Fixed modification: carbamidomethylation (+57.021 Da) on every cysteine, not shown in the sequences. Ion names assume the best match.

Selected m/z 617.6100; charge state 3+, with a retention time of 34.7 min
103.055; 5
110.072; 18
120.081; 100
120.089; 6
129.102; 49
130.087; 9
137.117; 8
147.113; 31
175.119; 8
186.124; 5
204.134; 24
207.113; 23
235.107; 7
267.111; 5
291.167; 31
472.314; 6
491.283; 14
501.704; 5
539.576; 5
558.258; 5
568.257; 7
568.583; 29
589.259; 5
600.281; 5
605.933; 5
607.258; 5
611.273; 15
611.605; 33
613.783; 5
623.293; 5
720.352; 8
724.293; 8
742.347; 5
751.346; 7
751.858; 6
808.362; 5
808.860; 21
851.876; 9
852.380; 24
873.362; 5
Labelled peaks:
y1 +K: 147.113
y2 +G: 204.134
y3 +S: 291.167
y5 +SI: 491.283
y7 +ND: 720.352
y10++ +HEQ(deam): 558.258
y13++ +KEE: 751.346
y14++ +D: 808.860
y14+++: 539.576
y15++ +S: 852.380
y15+++: 568.583
b2 +FS: 235.107
b7: 873.362
b8++ +E: 501.704
b12++: 724.293
y1-H2O: 129.102
y1-NH3: 130.087
y2-H2O: 186.124
y13-H2O++: 742.347
b5-H2O: 589.259
a2: 207.113
prec-H2O+++: 611.605
internal-EH: 267.111
immonium H: 110.072
immonium F: 120.081
Assignment: FSDKEEHEQ(deam)NDSISGK
Reliability: tentative
Other contenders: FSDKEEHEQNDSISGK as its M+1 isotope (doubtful); FSDKEEHEQN(deam)DSISGK (doubtful)
Source protein: PHD finger protein 3 (PHF3, Q92576) | Position in protein: 288-303 | Taxon: Homo sapiens | Neutral mass: 1849.808 Da

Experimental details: Source organism: Homo sapiens. Sample details: material: prostate tissue, formalin-fixed paraffin-embedded; method: Super-SILAC spike-in standard, SAX fractionation, Q Exactive; extract: whole cell protein extract, FASP digest. Protein cleavage by trypsin. For these spectra the fragmentation method was HCD.